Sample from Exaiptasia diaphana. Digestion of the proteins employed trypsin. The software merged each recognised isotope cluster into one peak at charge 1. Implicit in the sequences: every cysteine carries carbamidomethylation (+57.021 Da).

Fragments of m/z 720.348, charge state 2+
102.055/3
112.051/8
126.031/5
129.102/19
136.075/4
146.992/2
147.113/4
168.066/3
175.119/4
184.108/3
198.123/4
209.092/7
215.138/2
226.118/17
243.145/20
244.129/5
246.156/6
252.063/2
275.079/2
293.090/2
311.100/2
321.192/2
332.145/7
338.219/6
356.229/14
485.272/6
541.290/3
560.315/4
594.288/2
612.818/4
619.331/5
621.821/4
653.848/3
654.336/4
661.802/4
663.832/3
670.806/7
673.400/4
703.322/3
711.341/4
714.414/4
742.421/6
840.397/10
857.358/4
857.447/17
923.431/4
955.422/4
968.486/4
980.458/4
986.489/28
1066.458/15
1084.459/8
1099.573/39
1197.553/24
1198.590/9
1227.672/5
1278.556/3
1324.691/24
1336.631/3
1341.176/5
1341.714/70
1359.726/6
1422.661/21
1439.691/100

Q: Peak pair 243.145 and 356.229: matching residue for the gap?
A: The spacing of 113.084 matches leucine or isoleucine (L/I), whose residue mass is 113.084.

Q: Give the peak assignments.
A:
102.06  immonium E
175.12  y1
226.12  b2-NH3
243.15  b2
246.16  y2
338.22  b3-H2O
356.23  b3
485.27  b4
560.32  y5
673.40  y6
711.34  precursor-H2O^2
742.42  y7-H3PO4
840.40  y7
857.45  y8-H3PO4
955.42  y8
986.49  y9-H3PO4
1066.46  y9-H2O
1084.46  y9
1099.57  y10-H3PO4
1197.55  y10
1227.67  y11-H3PO4
1439.69  precursor

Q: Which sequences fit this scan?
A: NKLEDS(+79.97)LNTVAR
Confidence: 99%